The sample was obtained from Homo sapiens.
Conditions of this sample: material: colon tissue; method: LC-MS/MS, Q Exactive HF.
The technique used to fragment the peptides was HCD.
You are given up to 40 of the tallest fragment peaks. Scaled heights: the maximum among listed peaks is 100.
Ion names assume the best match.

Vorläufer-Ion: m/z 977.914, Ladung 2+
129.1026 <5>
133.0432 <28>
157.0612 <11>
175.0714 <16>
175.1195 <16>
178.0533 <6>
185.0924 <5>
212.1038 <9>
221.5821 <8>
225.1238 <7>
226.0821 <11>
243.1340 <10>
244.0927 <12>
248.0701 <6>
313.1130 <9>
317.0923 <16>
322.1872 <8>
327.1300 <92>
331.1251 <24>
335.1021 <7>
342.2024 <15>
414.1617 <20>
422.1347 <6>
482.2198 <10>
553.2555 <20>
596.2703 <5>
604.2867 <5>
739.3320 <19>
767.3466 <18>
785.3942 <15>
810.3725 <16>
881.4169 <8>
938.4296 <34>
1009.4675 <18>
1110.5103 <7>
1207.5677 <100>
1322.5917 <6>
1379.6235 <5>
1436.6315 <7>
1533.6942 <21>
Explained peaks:
y1 +R: 175.1195
y2 +F: 322.1872
y3 +C(cam): 482.2198
y4 +A: 553.2555
y5 +W: 739.3320
y6 +A: 810.3725
y7 +A: 881.4169
y8 +G: 938.4296
y9 +A: 1009.4675
y10 +T: 1110.5103
y11 +P: 1207.5677
y11²⁺: 604.2867
y12 +D: 1322.5917
y13 +G: 1379.6235
y14 +G: 1436.6315
y15 +P: 1533.6942
y15²⁺: 767.3466
b2 +SS: 175.0714
b3 +C(cam): 335.1021
b4 +S: 422.1347
b2-H2O: 157.0612
b3-H2O: 317.0923
int(SP): 185.0924
int(PGG): 212.1038
int(SC(cam)): 248.0701
int(PGGD): 327.1300
Imm-C(cam): 133.0432
Candidates:
  SSC(cam)SPGGDPTAGAAWAC(cam)FR 99%
Chemical formula: C81H119N25O28S2 | Matched intensity: 78% | Bonds covered: 17 of 18 | Protein match: Iron-sulfur cluster assembly factor IBA57, mitochondrial (IBA57, Q5T440) | Residues whose order the peaks leave open: none